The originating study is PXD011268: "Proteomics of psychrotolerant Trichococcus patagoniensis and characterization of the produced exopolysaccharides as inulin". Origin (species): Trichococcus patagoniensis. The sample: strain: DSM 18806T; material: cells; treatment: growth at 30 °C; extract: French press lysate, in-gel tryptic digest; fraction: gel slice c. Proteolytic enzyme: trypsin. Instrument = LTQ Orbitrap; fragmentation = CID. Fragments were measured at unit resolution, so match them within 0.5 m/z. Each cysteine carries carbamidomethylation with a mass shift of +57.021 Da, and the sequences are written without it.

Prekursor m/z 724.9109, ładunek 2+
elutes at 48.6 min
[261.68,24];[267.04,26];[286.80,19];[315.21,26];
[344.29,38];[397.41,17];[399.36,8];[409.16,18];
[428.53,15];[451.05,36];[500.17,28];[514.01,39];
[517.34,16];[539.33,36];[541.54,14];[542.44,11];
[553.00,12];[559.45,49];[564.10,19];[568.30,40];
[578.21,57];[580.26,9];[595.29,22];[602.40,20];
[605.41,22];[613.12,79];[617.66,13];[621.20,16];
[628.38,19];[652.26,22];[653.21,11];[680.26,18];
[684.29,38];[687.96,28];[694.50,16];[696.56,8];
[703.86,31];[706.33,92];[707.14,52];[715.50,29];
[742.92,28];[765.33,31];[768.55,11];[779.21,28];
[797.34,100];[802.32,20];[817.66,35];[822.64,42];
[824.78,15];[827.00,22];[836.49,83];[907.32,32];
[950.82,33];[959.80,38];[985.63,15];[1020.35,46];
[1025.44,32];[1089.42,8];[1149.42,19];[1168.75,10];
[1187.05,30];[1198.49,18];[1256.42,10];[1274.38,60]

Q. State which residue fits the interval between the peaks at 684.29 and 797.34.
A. Peak-to-peak difference 113.05; matches leucine or isoleucine (L/I), residue mass 113.08.

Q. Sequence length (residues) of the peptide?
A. 13 residues long.

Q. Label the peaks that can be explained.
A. 652.26 = y5; 765.33 = y6 +I; 836.49 = y7 +A; 907.32 = y8 +A; 1020.35 = y9 +I; 613.12 = b6; 684.29 = b7 +A; 797.34 = b8 +I; 1274.38 = b12; 595.29 = b6-18; 779.21 = b8-18; 1256.42 = b12-18; 653.21 = y5 M+1

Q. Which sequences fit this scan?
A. LDTVIAAIYNISR (0.99)

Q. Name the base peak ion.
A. m/z 797.34 is identified as b8, representing the first 8 residues (LDTVIAAI), charge 1+.

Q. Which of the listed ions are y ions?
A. y5, y6, y7, y8 and y9.

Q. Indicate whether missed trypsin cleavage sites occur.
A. Missed cleavages: none.

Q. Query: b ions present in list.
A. b6, b7, b8 and b12.